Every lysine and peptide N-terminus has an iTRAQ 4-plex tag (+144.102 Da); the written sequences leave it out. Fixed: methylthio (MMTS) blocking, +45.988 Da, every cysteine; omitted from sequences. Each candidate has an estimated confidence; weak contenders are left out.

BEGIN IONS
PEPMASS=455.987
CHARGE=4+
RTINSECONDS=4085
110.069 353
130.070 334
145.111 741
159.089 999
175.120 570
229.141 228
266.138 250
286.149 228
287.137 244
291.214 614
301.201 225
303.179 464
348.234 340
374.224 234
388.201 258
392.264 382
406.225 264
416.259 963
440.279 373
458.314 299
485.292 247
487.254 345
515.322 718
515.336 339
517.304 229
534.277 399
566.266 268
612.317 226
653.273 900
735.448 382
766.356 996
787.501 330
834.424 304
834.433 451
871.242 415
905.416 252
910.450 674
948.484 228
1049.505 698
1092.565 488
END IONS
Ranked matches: {"YSRPADTGGAWVIQR": 0.90}
Source protein: Pyridoxine/pyridoxamine 5'-phosphate oxidase (pdxH, A0A2W1KSV9); Location: 201-215
Fragment assignments: 145.111 [intact tag] | 159.089 [immonium W] | 175.120 [y1] | 286.149 [y2-NH3] | 287.137 [int. TGGA] | 303.179 [y2] | 416.259 [y3] | 515.336 [y4] | 534.277 [b3-NH3] | 834.424 [b6] | 1049.505 [b9]

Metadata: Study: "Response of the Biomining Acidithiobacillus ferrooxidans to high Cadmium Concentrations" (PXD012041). The sample analysed here came from Acidithiobacillus ferrooxidans ATCC 53993. The sample: strain: ATCC 53993; material: cells; itraq mix: control (114), adapted to 100 mM CdSO4 (115), 60 min shock in 75 mM CdSO4 (116). The peptides result from digestion with trypsin. The spectra were recorded on TripleTOF 5600.